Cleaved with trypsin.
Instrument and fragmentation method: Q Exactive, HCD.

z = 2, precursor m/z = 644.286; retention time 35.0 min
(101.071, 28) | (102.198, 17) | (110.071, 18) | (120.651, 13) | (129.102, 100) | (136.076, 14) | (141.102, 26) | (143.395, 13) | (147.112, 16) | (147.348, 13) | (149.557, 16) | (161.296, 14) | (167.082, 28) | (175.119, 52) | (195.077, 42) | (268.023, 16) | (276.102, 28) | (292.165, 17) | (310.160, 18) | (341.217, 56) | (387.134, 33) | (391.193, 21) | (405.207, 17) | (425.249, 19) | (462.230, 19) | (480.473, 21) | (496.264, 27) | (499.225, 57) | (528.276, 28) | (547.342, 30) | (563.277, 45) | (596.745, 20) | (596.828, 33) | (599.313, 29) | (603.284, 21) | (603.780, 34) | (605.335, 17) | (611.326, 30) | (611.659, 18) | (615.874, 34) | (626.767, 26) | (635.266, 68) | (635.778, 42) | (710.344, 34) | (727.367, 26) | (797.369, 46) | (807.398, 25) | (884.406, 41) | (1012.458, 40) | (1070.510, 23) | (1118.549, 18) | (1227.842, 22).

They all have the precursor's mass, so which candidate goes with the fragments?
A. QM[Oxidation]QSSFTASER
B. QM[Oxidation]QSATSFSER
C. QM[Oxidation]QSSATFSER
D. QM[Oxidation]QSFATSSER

A
In terms of matched b and y ions, the counts are 9 for A, 6 for B, 7 for C and 6 for D.

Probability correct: 99%
Assignments: 101.071 a1, 175.119 y1, 276.102 b2, 387.134 b3-NH3, 391.193 y3, 462.230 y4, 563.277 y5, 710.344 y6, 797.369 y7, 884.406 y8, 1012.458 y9